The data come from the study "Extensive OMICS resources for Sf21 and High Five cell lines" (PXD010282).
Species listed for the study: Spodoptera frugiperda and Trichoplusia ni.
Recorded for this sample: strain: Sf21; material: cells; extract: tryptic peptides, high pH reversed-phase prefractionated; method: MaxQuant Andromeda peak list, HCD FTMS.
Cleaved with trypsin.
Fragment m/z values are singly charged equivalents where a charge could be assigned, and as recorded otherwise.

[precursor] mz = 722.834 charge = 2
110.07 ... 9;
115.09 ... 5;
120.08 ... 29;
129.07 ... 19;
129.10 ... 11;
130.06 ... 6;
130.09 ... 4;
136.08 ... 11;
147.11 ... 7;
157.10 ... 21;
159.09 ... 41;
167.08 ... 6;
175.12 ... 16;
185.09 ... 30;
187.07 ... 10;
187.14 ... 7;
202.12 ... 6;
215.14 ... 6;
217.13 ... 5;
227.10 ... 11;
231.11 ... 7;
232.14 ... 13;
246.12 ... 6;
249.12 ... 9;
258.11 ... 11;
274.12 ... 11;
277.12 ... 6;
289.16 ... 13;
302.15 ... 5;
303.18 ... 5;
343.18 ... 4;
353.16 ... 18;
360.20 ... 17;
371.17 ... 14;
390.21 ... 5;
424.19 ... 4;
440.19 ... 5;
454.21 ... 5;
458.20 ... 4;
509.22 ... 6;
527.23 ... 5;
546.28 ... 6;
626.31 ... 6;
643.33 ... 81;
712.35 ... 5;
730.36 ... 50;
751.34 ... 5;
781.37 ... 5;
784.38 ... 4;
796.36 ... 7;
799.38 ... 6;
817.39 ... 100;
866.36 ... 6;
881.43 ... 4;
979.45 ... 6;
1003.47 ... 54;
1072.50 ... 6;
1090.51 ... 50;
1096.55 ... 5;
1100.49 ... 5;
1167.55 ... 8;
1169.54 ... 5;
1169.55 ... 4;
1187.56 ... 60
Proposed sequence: AGEPSWSSPWGAGR
ID confidence: 99%
Modifications: none
Chemical formula: C64H89N19O20
Taxon: Spodoptera frugiperda
Neutral mass: 1443.653 Da
Order taken from the database: A1-G2
Peak annotations: 175.12 y1 +R; 232.14 y2 +G; 303.18 y3 +A; 360.20 y4 +G; 546.28 y5 +W; 643.33 y6 +P; 730.36 y7 +S; 817.39 y8 +S; 1003.47 y9 +W; 1090.51 y10 +S; 1187.56 y11 +P; 129.07 b2 +AG; 258.11 b3 +E; 343.18 y4-NH3; 626.31 y6-NH3; 712.35 y7-H2O; 799.38 y8-H2O; 1072.50 y10-H2O; 1169.55 y11-H2O; 424.19 b5-H2O; 157.10 int(PS-CO); 167.08 int(PS-H2O); 185.09 int(PS); 187.07 int(GE); 227.10 int(EP); 246.12 int(SW-CO); 274.12 int(SW); 353.16 int(PSW-H2O); 371.17 int(PSW); 458.20 int(PSWS); 159.09 W immonium